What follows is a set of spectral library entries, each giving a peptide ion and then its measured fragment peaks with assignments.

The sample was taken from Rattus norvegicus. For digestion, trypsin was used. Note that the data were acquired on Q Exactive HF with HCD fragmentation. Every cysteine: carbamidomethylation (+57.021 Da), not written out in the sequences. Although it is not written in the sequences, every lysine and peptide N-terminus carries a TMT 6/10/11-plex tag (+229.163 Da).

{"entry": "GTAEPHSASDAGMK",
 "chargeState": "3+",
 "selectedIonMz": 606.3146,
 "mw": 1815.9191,
 "peaks": [[110.072, 454, "imm(H)"], [110.080, 42], [156.078, 34], [166.061, 49], [175.120, 61], [207.125, 137, "internal-PH-CO"], [216.660, 63], [216.688, 321], [216.717, 50], [216.739, 49], [218.066, 43], [218.086, 65], [218.105, 59], [218.125, 52], [230.170, 166, "whole tag"], [235.119, 271, "internal-PH"], [248.183, 30], [304.306, 54], [322.152, 62, "internal-PHS"], [376.276, 201, "y1"], [397.721, 220], [411.718, 266, "b6^2"], [446.234, 150, "b7-H2O^2"], [455.238, 183, "b7^2"], [459.275, 123, "b3"], [467.757, 51], [481.746, 120, "b8-H2O^2"], [490.752, 63, "b8^2"], [507.319, 90, "y2"], [525.263, 43, "b9-H2O^2"], [534.269, 46, "b9^2"], [537.298, 45], [542.346, 100], [560.324, 142, "a4"], [564.339, 320, "y3"], [566.779, 32, "y9^2"], [571.780, 33], [574.335, 85], [576.318, 37], [582.780, 77, "b10-H2O^2"], [588.319, 999, "b4"], [591.785, 102, "b10^2"], [597.303, 64], [597.813, 55], [598.843, 42], [600.311, 82, "precursor-H2O^3"], [608.057, 76], [615.307, 70, "y10^2"], [615.817, 43], [618.305, 36, "b11-H2O^2"], [627.807, 45], [635.374, 293, "y4"], [655.814, 67, "b12^2"], [685.371, 245, "b5"], [747.416, 32], [750.400, 156, "y5"], [819.404, 37], [822.428, 32, "b6"], [830.413, 31], [831.900, 47], [837.434, 327, "y6"], [908.471, 237, "y7"], [977.491, 75, "y8-H2O"], [995.501, 330, "y8"]]}
Reliability: firm